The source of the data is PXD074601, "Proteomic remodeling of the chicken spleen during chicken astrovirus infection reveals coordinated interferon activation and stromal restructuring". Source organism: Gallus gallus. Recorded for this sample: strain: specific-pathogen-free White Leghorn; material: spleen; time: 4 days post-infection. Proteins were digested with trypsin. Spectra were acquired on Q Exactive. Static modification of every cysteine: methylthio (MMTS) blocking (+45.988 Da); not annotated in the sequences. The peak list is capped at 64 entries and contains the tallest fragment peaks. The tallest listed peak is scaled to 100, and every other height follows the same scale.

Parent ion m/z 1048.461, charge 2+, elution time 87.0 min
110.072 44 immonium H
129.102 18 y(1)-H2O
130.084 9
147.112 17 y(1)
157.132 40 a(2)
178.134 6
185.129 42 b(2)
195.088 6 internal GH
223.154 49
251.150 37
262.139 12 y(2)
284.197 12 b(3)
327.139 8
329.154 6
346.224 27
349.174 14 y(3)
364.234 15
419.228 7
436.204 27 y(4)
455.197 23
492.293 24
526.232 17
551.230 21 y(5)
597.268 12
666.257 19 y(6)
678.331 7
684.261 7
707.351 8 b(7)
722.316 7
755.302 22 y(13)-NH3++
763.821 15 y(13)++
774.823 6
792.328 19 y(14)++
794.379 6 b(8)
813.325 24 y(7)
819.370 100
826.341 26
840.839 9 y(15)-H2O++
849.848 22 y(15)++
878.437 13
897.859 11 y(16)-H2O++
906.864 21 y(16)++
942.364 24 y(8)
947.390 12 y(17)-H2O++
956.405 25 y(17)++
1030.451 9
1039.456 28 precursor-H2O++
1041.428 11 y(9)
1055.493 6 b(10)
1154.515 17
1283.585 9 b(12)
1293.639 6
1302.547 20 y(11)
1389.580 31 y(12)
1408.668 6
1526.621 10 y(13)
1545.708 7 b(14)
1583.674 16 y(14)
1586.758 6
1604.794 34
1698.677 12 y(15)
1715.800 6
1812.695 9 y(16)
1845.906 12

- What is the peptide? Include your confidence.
  AIVNN(+0.98)GHSFNVEFDDSSDK, high, 99%